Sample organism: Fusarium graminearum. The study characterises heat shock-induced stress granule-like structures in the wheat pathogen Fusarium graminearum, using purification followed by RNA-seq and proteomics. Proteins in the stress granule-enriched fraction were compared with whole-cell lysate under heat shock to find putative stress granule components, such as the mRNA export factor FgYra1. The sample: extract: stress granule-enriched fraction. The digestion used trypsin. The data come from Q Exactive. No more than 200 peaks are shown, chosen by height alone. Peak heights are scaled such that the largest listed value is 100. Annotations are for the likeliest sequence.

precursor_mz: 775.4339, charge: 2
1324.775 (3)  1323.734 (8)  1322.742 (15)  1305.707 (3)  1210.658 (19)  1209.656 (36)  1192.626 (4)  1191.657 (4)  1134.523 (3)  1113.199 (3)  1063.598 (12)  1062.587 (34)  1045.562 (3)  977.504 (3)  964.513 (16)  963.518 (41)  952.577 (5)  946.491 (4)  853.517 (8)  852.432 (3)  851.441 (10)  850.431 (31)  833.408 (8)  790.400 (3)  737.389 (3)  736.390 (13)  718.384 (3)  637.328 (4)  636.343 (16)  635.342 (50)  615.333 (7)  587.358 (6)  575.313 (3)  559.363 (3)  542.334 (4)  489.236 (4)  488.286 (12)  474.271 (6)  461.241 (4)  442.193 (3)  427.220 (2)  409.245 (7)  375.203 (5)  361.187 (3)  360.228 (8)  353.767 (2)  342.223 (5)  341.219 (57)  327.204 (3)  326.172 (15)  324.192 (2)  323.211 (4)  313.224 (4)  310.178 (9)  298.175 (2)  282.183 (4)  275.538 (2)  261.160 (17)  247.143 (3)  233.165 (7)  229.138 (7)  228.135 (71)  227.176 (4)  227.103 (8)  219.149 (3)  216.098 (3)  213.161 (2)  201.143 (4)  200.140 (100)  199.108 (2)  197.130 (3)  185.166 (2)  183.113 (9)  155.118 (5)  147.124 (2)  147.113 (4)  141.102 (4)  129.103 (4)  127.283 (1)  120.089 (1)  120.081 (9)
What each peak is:
  147.113 y1
  310.178 y2
  409.245 y3
  635.342 y5
  736.390 y6
  850.431 y7
  963.518 y8
  1062.587 y9
  1209.656 y10
  1322.742 y11
  228.135 b2
  341.219 b3
  488.286 b4
  587.358 b5
  129.103 y1-H2O
  718.384 y6-H2O
  833.408 y7-NH3
  946.491 y8-NH3
  1045.562 y9-NH3
  1192.626 y10-NH3
  1305.707 y11-NH3
  323.211 b3-H2O
  324.192 b3-NH3
  200.140 a2
  313.224 a3
  559.363 a5
  185.166 internal VI-CO
  199.108 internal TP
  213.161 internal VI
  216.098 internal NT
  219.149 internal FV-CO
  227.103 internal PE
  227.176 internal IL
  233.165 internal LF-CO
  247.143 internal FV
  261.160 internal LF
  326.172 internal PEV
  327.204 internal VIN
  360.228 internal LFV
  427.220 internal TPEV
  442.193 internal NTPE
  474.271 internal FVIN
  489.236 internal PEVY
  120.081 imm F
  201.143 a2 13C
  229.138 b2 13C
  342.223 b3 13C
  636.343 y5 13C
  737.389 y6 13C
  851.441 y7 13C
  964.513 y8 13C
  1063.598 y9 13C
  1210.658 y10 13C
Leading candidate: NILFVINTPEVYK
Posterior probability: 0.99
Competing matches: -
Mods: none
Molecular formula: C74H116N16O20
Mass error: -1.2 ppm
Explained intensity: 87%
Bonds covered: 10 of 12
Organism: Gibberella zeae
Measured neutral mass: 1548.853 Da
Residues whose order the peaks leave open: N1-I2, P9-E10